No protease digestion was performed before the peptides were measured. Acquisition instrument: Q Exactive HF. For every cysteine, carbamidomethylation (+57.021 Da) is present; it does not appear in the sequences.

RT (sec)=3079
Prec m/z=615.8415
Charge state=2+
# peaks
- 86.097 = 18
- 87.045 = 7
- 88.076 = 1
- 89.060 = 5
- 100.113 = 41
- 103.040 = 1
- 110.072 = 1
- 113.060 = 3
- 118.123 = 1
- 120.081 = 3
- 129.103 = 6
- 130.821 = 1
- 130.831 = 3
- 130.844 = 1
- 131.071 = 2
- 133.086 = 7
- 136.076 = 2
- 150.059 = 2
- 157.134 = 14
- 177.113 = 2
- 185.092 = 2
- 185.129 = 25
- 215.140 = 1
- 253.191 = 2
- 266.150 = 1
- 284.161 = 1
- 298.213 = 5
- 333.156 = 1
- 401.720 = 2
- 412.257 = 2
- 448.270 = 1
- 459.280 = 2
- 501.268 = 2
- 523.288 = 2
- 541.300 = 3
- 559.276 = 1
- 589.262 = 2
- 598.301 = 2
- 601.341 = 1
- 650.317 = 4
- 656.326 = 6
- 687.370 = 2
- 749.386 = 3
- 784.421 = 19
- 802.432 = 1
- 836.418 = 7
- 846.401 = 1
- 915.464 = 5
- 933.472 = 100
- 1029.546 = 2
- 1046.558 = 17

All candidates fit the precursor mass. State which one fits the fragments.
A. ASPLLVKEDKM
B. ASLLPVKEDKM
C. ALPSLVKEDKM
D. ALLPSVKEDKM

The answer is D.

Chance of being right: 0.99
What each peak is: imm(L/I) = 86.10; y1 = 150.06; a2 = 157.13; internal PS = 185.09; b2 = 185.13; internal PSV-H2O = 266.15; internal PSV = 284.16; b3 = 298.21; internal PSVK = 412.26; internal KEDK = 501.27; internal PSVKE = 541.30; y5 = 650.32; internal PSVKED = 656.33; y6 = 749.39; y7 = 836.42; y8-H2O = 915.46; y8 = 933.47; y9 = 1046.56